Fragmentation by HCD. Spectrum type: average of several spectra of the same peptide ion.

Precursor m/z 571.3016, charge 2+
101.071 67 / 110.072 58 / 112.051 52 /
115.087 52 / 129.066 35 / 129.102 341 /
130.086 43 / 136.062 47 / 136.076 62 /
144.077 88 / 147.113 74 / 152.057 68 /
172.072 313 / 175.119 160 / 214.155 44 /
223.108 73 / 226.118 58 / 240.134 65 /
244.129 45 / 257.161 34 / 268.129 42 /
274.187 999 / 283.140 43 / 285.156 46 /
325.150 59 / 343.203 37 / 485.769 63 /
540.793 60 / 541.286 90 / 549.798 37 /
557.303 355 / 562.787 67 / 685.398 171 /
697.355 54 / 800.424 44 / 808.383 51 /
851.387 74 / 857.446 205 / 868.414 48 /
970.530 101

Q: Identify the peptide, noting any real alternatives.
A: [+43.0058]-QLGDKPADVR [99%]

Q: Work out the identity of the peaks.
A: 101.07 = Q immonium, 144.08 = a1, 172.07 = b1, 175.12 = y1, 244.13 = int DK, 257.16 = a2, 268.13 = b2-NH3, 274.19 = y2, 285.16 = b2, 325.15 = b3-NH3, 343.20 = y6++, 485.77 = y9++, 557.30 = y5, 562.79 = precursor-NH3++, 685.40 = y6, 800.42 = y7, 851.39 = b8-NH3, 857.45 = y8, 868.41 = b8, 970.53 = y9

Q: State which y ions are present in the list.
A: y1, y2, y5, y6, y7, y8 and y9.

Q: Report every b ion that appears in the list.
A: b1, b2 and b8.

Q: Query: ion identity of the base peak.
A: Ion: y2. m/z: 274.187. Corresponds to the last 2 residues (VR), charge 1+.